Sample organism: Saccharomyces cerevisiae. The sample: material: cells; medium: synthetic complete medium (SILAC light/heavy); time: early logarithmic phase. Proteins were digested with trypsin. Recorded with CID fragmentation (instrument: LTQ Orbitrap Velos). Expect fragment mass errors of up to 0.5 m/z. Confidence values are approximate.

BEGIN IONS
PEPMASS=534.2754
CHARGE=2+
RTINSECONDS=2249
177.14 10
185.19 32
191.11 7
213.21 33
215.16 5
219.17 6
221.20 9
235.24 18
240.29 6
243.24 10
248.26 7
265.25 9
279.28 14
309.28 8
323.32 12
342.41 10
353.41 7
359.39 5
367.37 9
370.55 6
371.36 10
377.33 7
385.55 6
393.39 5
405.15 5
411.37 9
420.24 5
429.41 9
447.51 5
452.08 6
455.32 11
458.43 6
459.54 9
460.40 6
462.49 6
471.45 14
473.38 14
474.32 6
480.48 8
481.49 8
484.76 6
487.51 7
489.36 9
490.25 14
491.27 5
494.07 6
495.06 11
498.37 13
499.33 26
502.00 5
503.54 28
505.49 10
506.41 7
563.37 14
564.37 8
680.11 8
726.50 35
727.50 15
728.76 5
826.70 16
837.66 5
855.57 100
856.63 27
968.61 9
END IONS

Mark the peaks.
855.57 y6
726.50 y5
213.21 b2
185.19 a2
856.63 y6+i
727.50 y5+i
563.37 y4
342.41 b3
505.49 b4
968.61 y7
377.33 y3
487.51 b4-18
248.26 y2
359.39 y3-18

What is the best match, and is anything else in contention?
{"VLEYWETK": "99%"}

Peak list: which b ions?
b2, b3 and b4.